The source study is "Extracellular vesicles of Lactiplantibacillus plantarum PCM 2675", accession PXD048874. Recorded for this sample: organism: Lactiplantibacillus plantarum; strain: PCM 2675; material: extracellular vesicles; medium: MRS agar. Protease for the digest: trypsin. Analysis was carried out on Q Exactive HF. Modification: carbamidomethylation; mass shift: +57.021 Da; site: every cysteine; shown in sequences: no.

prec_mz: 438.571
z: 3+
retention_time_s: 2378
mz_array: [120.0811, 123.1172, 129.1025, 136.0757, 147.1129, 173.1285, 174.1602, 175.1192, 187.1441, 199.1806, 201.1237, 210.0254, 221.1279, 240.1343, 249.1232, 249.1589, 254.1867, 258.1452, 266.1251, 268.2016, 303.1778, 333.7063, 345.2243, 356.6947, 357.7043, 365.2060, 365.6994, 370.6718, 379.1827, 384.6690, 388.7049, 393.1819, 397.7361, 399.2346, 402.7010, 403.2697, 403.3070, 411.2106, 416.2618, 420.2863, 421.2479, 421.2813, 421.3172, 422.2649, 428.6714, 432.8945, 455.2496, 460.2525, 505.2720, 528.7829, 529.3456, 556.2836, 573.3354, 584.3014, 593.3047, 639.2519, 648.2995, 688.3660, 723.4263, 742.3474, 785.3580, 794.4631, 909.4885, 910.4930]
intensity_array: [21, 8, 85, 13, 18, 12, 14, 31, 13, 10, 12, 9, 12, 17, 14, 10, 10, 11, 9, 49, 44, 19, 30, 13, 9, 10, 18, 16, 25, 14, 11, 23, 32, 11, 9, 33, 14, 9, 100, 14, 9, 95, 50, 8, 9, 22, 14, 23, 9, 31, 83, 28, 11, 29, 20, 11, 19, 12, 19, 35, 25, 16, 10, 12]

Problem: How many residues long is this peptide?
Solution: Residues: 12.

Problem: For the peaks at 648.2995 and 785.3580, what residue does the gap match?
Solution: Observed 137.0585, residue mass 137.0589, matched to histidine (H).

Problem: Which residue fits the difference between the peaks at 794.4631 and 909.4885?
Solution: That is a gap of 115.0254, so it matches aspartate (D) (residue mass 115.0269).

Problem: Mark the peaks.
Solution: {"120.0811": "imm(F)", "175.1192": "y1", "240.1343": "b2-H2O", "258.1452": "b2", "266.1251": "int. AGH", "303.1778": "y3", "333.7063": "y6++", "384.6690": "b7-NH3++", "393.1819": "b7++", "397.7361": "y8++", "399.2346": "y4-NH3", "416.2618": "y4", "432.8945": "parent-NH3+++", "455.2496": "y9++", "528.7829": "y10++", "529.3456": "y5", "584.3014": "y11-H2O++", "593.3047": "y11++", "648.2995": "b6", "723.4263": "y7", "785.3580": "b7", "794.4631": "y8", "909.4885": "y9", "910.4930": "y9 isotope"}

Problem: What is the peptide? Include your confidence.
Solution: KEFDAGHILGAR
Reliability: 99%
Alternative assignments: none

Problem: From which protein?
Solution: Hydroxyacylglutathione hydrolase (gloB, A0A166NLV1, Lactiplantibacillus plantarum), residues 62 to 73 (not unique: other genes encoding it, 1).

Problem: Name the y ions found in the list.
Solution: y1, y3, y4, y5, y6, y7, y8, y9, y10 and y11.

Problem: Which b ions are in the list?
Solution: b2, b6 and b7.

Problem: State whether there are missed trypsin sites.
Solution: After K1; 1 in total.